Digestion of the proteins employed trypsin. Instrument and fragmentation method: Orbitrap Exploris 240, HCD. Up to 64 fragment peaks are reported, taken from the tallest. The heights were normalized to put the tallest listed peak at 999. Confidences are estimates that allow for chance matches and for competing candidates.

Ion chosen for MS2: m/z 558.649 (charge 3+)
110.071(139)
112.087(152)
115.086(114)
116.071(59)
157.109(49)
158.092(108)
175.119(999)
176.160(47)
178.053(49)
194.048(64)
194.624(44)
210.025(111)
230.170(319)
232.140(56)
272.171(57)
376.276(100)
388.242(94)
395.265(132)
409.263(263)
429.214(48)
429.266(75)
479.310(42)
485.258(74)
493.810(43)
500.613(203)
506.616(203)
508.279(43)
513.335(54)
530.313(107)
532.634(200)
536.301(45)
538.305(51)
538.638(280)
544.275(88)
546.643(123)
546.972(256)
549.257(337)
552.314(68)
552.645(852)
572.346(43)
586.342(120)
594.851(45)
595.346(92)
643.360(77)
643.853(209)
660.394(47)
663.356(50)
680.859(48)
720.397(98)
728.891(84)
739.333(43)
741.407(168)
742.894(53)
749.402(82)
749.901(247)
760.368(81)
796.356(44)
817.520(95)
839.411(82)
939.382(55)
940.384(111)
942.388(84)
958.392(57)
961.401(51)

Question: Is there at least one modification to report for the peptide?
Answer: Affirmative: a TMT 6/10/11-plex tag on the N-terminus, a TMT 6/10/11-plex tag on K2 and deamidation on N8.

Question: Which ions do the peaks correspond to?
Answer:
- 175.12: y1
- 388.24: y3
- 194.62: y3++
- 760.37: y7
- 429.21: y8++
- 817.52: b3
- 409.26: b3++
- 586.34: b7++
- 643.85: b8++
- 157.11: y1-H2O
- 158.09: y1-NH3
- 485.26: y4-H2O
- 839.41: y8-H2O
- 663.36: b9-H2O++
- 741.41: b10-H2O++
- 552.65: prec-H2O+++
- 112.09: imm R-NH3
- 230.17: whole tag

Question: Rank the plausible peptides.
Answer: [+229.1629]-TK[+229.1629]EPAGEN[+0.9840]GRR [0.90]